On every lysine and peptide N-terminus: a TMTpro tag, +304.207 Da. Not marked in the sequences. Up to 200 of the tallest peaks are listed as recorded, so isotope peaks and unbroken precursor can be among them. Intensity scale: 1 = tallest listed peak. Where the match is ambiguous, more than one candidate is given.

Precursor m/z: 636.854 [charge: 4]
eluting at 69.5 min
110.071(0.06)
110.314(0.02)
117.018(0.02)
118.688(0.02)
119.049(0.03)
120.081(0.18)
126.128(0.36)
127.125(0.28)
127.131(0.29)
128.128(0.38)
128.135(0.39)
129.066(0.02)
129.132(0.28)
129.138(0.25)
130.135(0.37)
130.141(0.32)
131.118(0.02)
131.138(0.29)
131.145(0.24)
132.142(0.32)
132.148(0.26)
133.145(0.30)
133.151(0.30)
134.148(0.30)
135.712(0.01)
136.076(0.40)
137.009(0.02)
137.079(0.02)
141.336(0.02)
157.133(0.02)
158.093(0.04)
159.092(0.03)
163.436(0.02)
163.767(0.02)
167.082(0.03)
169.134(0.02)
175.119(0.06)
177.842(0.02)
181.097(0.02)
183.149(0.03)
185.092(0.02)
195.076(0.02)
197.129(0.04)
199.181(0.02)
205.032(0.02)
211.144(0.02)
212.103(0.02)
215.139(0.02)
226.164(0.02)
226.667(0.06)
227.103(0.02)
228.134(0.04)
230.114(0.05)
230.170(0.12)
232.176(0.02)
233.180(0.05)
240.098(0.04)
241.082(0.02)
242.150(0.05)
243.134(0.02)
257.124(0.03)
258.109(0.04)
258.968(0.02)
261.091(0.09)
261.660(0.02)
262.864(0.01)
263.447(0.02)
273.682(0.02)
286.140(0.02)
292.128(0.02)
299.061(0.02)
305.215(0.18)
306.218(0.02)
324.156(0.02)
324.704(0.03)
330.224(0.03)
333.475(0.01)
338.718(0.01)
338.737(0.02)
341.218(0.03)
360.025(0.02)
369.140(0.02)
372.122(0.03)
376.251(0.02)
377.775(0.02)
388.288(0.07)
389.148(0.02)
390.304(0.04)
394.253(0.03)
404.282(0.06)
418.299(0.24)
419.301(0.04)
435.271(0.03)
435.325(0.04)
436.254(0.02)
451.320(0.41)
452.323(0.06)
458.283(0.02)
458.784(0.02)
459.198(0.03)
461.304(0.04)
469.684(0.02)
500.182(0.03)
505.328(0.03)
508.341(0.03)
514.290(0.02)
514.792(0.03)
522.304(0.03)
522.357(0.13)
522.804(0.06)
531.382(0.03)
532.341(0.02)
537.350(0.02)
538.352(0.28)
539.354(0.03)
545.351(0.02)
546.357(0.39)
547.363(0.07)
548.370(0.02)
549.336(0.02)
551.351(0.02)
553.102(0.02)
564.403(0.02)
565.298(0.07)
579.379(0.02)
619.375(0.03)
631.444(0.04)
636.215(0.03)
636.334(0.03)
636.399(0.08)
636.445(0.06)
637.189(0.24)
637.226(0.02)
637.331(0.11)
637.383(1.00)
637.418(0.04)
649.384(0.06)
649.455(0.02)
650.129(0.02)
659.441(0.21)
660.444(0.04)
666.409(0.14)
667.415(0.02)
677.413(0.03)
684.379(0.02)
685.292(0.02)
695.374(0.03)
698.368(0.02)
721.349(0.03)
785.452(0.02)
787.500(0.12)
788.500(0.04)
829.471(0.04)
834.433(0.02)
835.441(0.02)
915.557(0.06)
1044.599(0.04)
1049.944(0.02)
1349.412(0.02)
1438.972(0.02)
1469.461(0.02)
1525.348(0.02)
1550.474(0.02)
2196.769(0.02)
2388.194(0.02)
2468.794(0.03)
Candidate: LQLQQEMELLNAYQSK, confident
Molecular formula: C100[13C]14H188N24[15N]4O34S
Calculated mass: 2543.3915 Da
Explained intensity: 65%
Bonds covered: 10 of 15
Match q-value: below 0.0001
Species: Homo sapiens
Observed mass: 2543.387 Da
Order not shown by the fragments: M7-A12
Explained peaks: 126.128: tag reporter | 127.125: tag reporter | 127.131: tag reporter | 128.128: tag reporter | 128.135: tag reporter | 129.132: tag reporter | 129.138: tag reporter | 130.135: tag reporter | 130.141: tag reporter | 131.138: tag reporter | 131.145: tag reporter | 132.142: tag reporter | 132.148: tag reporter | 133.145: tag reporter | 133.151: tag reporter | 134.148: tag reporter | 136.076: immonium Y | 137.079: immonium Y isotope | 215.139: EL-CO internal | 226.164: y1^2 | 228.134: LN internal | 230.114: QE-CO internal | 240.098: QE-H2O internal | 242.150: QL internal | 243.134: EL internal | 257.124: QQ internal | 258.109: QE internal | 261.091: EM internal | 292.128: YQ internal | 305.215: tag ion | 306.218: tag ion isotope | 324.704: y3-H2O^2 | 341.218: LLN internal | 389.148: QEM internal | 390.304: a1 | 418.299: b1 | 419.301: b1 isotope | 451.320: y1 | 452.323: y1 isotope | 538.352: y2 | 539.354: y2 isotope | 546.357: b2 | 547.363: b2 isotope | 548.370: b2 2nd isotope | 631.444: a3 | 649.384: y3-NH3 | 659.441: b3 | 660.444: b3 isotope | 666.409: y3 | 667.415: y3 isotope | 787.500: b4 | 788.500: b4 isotope | 829.471: y4 | 915.557: b5 | 1044.599: b6

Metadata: Species: Homo sapiens. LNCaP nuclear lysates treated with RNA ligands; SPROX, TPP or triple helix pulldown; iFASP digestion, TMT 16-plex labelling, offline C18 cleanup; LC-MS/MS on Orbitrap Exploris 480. The sample: strain: LNCaP; material: nuclear lysate. For digestion, trypsin was used. Fragmentation: HCD; instrument: Orbitrap Exploris 480.